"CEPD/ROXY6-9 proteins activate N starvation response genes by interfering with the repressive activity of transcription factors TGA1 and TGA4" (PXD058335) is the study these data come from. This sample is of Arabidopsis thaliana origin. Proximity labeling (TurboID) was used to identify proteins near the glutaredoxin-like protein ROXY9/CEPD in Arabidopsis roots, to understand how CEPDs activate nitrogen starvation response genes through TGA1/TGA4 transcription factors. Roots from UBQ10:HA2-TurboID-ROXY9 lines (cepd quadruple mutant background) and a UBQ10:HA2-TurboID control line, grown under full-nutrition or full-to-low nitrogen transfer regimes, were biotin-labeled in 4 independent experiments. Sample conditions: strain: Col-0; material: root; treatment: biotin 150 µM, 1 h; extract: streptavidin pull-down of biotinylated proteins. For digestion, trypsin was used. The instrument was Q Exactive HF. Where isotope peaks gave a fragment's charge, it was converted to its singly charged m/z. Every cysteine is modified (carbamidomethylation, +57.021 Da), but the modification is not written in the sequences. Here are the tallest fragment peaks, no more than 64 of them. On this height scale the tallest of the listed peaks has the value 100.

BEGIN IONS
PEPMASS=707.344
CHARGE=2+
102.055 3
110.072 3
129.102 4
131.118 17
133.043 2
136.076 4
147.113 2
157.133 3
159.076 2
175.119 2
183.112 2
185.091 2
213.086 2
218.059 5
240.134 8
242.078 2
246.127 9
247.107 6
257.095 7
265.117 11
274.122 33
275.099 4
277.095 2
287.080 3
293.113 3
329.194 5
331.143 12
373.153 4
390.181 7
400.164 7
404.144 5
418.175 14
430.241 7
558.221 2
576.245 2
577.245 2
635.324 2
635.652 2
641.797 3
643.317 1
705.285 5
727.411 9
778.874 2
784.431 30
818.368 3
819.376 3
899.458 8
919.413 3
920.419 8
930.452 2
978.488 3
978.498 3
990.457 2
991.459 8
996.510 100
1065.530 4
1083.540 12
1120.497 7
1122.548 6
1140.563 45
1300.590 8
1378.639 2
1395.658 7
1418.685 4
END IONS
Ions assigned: imm C(cam) = 133.043, TG internal = 159.076, y1 = 175.119, SP internal = 185.091, PD internal = 213.086, CG internal = 218.059, a2 = 246.127, b2 = 274.122, y3 = 329.194, b3 = 331.143, a4 = 390.181, b4-18 = 400.164, b4 = 418.175, y4 = 430.241, y13-18^2+ = 641.797, y7 = 727.411, y8 = 784.431, y9 = 899.458, y10-18 = 978.498, y10 = 996.510, y11-18 = 1065.530, y11 = 1083.540, y12-18 = 1122.548, y12 = 1140.563, y13 = 1300.590
Proposed peptide: LCGSPDGPSITGPR
Match probability: 0.99
Modifications: only the fixed ones | Calculated monoisotopic mass: 1412.6718 Da | Intensity explained: 67% | Bonds covered: 10 of 13